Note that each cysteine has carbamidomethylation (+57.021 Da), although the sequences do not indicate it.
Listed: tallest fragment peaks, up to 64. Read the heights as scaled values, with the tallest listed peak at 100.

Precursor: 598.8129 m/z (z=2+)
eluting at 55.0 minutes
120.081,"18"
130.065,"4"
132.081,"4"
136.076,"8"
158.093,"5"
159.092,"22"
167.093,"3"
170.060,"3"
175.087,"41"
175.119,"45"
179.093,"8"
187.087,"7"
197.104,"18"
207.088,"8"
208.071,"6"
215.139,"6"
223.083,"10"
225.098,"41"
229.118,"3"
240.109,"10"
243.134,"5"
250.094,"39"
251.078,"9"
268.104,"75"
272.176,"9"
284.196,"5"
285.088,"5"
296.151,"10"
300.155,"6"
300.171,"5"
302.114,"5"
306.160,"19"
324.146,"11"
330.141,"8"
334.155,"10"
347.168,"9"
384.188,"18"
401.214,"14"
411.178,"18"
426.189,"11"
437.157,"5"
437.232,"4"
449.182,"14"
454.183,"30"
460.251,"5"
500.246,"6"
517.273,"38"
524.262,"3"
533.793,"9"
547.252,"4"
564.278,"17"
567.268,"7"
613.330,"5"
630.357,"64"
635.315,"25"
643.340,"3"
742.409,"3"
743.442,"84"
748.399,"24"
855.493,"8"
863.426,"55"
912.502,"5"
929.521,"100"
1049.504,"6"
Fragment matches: y1 = 175.119 | y3 = 347.168 | y4 = 460.251 | y5 = 517.273 | y6 = 630.357 | y7 = 743.442 | y8 = 929.521 | y9^2+ = 533.793 | b2 = 268.104 | b3 = 454.183 | b4 = 567.268 | y1-NH3 = 158.093 | y3-NH3 = 330.141 | y5-NH3 = 500.246 | y6-NH3 = 613.330 | y8-NH3 = 912.502 | b2-H2O = 250.094 | a2 = 240.109 | a3 = 426.189 | int(WI-CO) = 272.176 | int(ILG) = 284.196 | int(HW-CO) = 296.151 | int(WI) = 300.171 | int(HW) = 324.146 | int(HWI) = 437.232 | Imm-W = 159.092
Putative IDs:
1. (carb)-SHWILGIGDR (99%)
Monoisotopic mass: 1195.6098 Da
Precursor mass error: +1.2 ppm
Bond coverage: 8 of 9
Taxon: Homo sapiens
Stretches of unproven order: G8-D9

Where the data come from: Derived from Homo sapiens. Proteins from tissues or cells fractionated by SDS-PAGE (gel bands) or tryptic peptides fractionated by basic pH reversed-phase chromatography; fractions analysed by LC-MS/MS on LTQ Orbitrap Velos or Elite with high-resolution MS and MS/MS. Sample details: clinical group: histologically normal; time: adult; material: monocytes; extract: basic reversed-phase peptide fractionation; method: basic reversed-phase fractionation, LTQ Orbitrap Elite; fraction: 17. How were the ions fragmented? By HCD.